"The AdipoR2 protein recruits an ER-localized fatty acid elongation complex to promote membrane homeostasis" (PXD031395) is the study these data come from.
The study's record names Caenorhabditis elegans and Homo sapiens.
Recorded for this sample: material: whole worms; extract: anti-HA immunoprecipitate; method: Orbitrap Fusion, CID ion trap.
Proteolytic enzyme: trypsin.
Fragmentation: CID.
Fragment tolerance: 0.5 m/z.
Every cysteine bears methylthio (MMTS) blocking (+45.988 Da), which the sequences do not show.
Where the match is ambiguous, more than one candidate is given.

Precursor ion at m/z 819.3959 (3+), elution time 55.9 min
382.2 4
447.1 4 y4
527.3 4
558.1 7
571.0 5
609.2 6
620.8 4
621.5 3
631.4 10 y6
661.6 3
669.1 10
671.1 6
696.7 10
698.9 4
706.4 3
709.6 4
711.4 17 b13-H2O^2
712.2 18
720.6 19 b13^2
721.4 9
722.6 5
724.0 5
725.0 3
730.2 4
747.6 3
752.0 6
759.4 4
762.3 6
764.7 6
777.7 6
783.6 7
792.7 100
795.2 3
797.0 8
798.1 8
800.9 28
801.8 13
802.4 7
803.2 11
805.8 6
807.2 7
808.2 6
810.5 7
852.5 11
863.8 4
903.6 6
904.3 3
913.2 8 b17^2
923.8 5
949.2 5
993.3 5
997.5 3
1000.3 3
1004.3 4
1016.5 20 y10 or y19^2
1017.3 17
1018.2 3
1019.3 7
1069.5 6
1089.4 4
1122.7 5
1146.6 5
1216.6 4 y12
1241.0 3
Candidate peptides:
  RVPAGYAM[+15.9949]ECVTVN[+0.9840]GNVALQTAK selected as M+1	20%
  RVPAGYAM[+15.9949]ECVTVNGN[+0.9840]VALQTAK selected as M+1	10%
  RVPAGYAM[+15.9949]ECVTVN[+0.9840]GN[+0.9840]VALQTAK	10%
Deamidation and a 13C precursor both add about 1 Da.
Observed mass: 2455.166 Da (M+1 peak)